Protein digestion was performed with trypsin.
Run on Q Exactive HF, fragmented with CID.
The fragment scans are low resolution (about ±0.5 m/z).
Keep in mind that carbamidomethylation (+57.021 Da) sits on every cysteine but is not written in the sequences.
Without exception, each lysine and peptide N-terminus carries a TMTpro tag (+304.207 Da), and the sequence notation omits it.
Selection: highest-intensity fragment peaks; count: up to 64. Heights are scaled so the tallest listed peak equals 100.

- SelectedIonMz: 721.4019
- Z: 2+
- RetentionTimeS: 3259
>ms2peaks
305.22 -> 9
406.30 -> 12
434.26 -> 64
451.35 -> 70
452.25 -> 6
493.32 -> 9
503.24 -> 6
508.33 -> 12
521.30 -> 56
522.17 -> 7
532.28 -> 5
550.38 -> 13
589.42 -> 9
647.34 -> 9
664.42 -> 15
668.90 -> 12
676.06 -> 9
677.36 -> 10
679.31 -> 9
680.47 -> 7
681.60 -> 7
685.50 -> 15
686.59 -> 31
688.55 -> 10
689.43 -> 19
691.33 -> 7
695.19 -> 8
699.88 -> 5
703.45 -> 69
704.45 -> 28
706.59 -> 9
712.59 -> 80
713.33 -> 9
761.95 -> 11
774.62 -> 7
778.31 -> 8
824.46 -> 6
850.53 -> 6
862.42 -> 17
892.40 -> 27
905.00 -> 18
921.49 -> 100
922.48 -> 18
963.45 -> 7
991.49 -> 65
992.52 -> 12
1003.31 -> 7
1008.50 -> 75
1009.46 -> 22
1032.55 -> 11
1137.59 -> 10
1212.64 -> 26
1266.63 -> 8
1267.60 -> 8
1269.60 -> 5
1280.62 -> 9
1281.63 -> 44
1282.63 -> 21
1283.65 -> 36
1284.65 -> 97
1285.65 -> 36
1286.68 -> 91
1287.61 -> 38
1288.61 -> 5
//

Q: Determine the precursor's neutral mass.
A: The neutral mass is 1440.789 Da, from (m/z − 1.00728) × 2.

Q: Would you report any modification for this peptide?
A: No.

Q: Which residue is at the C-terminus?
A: It is lysine (K).

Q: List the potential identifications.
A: {"ESPCNVK": "very strong"}

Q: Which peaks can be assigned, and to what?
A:
921.49 y5
712.59 prec-H2O++
1008.50 y6
451.35 y1
991.49 b6
434.26 b1
521.30 b2
892.40 b5
1009.46 y6 isotope
922.48 y5 isotope
664.42 y3
550.38 y2
406.30 a1
992.52 b6 isotope
647.34 y3-NH3
493.32 a2
778.31 b4
963.45 a6
522.17 b2 isotope
503.24 b2-H2O
452.25 y1 isotope
824.46 y4
532.28 y2-H2O

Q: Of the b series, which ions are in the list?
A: b1, b2, b4, b5 and b6.

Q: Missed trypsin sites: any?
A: No.

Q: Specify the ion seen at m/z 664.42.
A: m/z 664.42 represents y3, namely the last 3 residues (NVK), charge 1+.